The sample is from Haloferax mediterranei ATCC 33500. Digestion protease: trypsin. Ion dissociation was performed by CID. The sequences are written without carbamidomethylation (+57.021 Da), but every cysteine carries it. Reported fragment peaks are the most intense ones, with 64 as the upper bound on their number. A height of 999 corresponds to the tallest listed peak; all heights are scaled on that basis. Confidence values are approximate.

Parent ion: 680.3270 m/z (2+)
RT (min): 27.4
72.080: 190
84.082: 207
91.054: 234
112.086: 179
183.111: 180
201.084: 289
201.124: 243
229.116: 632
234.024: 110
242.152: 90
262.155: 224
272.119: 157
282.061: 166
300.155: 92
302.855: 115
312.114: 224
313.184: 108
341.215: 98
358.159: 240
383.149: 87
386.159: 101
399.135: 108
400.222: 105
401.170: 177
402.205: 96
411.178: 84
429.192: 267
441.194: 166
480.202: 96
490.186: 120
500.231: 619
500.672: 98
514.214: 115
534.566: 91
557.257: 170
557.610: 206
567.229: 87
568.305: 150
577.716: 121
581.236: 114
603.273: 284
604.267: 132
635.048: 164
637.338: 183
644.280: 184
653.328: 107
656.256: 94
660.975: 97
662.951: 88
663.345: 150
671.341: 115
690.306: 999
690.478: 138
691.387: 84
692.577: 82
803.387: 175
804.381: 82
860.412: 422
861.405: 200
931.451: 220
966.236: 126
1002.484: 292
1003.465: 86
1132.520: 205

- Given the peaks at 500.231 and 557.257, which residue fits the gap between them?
  Observed difference: 57.026. Matching residue: glycine (G). Residue mass: 57.021.

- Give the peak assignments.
  y2: 262.155
y5: 603.273
y6: 690.306
y7: 803.387
y7^2: 402.205
y8: 860.412
y9: 931.451
y10: 1002.484
b2: 229.116
b3: 358.159
b4: 429.192
b5: 500.231
b6: 557.257
a2: 201.124
int EEAA: 401.170
imm V: 72.080
imm R-NH3: 112.086

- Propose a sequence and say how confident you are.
  VEEAAGISPDESR
Conf.: very high

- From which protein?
  Gas vesicle protein J (gvpJ, Q02235), residues 71 to 83.

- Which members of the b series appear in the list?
  b2, b3, b4, b5 and b6.